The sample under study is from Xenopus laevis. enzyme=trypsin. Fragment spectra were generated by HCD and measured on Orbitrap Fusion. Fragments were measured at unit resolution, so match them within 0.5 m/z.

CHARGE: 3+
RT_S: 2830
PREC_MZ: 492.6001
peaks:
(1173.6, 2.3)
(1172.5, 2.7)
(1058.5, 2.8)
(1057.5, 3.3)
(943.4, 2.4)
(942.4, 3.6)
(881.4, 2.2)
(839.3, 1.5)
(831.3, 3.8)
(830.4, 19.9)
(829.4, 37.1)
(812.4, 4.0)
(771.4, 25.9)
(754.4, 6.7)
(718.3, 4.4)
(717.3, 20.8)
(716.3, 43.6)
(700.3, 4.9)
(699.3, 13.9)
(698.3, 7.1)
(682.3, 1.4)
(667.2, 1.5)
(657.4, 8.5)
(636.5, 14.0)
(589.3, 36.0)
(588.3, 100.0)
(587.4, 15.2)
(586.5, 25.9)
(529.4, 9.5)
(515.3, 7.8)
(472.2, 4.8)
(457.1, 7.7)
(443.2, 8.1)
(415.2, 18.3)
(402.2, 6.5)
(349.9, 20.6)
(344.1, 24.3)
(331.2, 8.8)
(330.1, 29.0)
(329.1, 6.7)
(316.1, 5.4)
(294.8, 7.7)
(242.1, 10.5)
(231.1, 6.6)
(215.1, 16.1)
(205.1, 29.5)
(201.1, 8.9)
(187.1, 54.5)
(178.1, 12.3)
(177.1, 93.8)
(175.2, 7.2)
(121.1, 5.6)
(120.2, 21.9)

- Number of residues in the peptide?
  Its length is 13 residues.

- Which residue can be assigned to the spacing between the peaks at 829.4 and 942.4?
  The distance between the peaks is 113.0, which fits the residue mass of leucine or isoleucine (L/I), 113.1.

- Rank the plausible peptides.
  GFVDDIIQPSKTR
Confidence: 99%

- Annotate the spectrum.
  immonium F (120.2), y1 (175.2), a2 (177.1), b2-H2O (187.1), b2 (205.1), y5 2+ (294.8), y6-H2O 2+ (349.9), y7 2+ (415.2), y8 2+ (472.2), y9 2+ (529.4), y5 (588.3), y5 13C (589.3), y11 2+ (636.5), y6-H2O (698.3), y6-NH3 (699.3), y6-NH3 13C (700.3), y6 (716.3), y6 13C (717.3), y7-NH3 (812.4), y7 (829.4), y7 13C (830.4), y8 (942.4), y8 13C (943.4), y9 (1057.5), y9 13C (1058.5), y10 (1172.5), y10 13C (1173.6)

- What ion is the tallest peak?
  m/z 588.3: y5, the last 5 residues (PSKTR), charge 1+.

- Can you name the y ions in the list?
  y1, y5, y6, y7, y8, y9, y10 and y11.

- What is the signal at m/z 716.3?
  The m/z 716.3 peak is y6, meaning the last 6 residues (QPSKTR), charge 1+.

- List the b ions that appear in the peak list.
  b2.